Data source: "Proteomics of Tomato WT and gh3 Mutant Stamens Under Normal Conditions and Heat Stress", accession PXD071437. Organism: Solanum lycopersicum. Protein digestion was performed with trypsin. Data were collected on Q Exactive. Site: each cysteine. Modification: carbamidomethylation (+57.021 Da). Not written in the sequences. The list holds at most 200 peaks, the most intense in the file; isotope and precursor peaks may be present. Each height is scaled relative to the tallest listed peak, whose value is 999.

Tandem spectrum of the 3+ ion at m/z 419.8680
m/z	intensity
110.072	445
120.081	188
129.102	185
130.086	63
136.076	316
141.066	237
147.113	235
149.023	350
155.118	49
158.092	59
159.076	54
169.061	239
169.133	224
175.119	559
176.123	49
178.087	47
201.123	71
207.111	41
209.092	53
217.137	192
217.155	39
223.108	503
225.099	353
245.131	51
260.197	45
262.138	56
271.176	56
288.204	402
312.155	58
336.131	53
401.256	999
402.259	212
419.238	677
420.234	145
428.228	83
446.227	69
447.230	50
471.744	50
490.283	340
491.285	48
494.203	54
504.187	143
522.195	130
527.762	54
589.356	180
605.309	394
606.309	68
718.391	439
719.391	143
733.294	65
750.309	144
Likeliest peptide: EGESHLDAMLR
Estimated confidence: 99%
Chemical formula: C51H84N16O19S
Calculated monoisotopic mass: 1256.5819 Da
Precursor error: +0.2 ppm
Bond coverage: 7 of 10
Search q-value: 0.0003
From protein: Aminopeptidase (LOC101250430, A0A3Q7HMJ3)
Residues the ladder does not order: E1-E3, A8-M9
Annotated peaks: 175.119 y1, 110.072 immonium H, 718.391 y6, 288.204 y2, 605.309 y5, 225.099 internal SH, 490.283 y4, 169.061 b2-18, 217.137 internal ML-28, 750.309 b7-18, 719.391 y6 13C, 522.195 b5-18, 428.228 y7^2, 606.309 y5 13C, 158.092 y1-17, 271.176 y2-17, 159.076 a2, 245.131 internal ML, 471.744 y8^2, 176.123 y1 13C, 491.285 y4 13C